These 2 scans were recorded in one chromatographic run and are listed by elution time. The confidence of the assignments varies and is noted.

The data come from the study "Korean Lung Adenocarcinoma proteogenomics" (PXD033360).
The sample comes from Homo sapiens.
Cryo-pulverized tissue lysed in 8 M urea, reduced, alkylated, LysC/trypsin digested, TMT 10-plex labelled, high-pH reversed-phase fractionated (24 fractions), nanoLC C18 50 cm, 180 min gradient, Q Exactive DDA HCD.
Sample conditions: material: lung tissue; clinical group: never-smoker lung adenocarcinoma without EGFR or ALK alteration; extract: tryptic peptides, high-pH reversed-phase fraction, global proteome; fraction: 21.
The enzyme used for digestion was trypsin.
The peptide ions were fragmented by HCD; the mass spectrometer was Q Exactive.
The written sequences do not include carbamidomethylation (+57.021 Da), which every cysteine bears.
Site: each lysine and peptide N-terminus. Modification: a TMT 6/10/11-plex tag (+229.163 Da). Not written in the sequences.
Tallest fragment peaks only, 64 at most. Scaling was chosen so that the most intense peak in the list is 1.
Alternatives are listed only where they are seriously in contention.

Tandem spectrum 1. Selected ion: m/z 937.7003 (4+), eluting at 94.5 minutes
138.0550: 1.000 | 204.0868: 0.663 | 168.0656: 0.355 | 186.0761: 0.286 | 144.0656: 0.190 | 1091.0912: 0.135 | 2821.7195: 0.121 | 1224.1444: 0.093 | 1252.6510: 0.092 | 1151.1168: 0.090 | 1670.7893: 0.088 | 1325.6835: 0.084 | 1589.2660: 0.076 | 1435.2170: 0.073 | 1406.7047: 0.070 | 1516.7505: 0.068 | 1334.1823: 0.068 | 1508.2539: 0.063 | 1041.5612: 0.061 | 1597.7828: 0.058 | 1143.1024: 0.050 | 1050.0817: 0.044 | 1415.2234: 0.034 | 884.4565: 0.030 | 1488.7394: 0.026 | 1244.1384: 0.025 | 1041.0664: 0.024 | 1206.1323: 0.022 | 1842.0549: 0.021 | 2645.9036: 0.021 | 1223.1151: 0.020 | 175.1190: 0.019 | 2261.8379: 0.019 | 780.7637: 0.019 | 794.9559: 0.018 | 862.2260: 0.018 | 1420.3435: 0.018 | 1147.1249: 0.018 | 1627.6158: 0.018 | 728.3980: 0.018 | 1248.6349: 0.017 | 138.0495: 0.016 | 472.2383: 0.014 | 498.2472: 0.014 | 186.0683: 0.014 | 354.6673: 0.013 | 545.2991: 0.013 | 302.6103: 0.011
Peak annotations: nothing assigned
Proposed sequence: no peptide assigned

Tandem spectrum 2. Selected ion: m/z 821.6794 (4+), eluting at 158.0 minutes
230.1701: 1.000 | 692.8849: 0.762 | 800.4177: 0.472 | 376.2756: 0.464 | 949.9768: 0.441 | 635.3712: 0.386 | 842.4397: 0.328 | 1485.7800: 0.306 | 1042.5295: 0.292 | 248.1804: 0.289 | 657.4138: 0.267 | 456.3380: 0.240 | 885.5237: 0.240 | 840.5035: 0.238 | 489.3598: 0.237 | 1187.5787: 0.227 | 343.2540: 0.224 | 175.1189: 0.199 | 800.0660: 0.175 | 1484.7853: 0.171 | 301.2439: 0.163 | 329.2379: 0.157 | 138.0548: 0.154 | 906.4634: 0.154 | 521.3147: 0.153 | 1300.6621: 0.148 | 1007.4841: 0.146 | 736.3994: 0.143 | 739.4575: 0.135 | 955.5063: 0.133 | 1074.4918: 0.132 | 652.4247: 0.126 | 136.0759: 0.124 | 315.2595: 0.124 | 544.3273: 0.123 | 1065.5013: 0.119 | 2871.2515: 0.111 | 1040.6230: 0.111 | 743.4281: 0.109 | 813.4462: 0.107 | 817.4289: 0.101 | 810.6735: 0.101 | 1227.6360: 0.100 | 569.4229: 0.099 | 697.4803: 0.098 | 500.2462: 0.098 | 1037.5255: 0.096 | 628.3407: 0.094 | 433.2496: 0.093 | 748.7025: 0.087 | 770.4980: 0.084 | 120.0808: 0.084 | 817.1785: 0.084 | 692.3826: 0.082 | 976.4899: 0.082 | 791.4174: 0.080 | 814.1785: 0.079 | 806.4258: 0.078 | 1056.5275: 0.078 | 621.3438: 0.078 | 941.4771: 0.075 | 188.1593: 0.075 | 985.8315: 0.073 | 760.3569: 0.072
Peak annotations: nothing assigned
Proposed sequence: no reliable match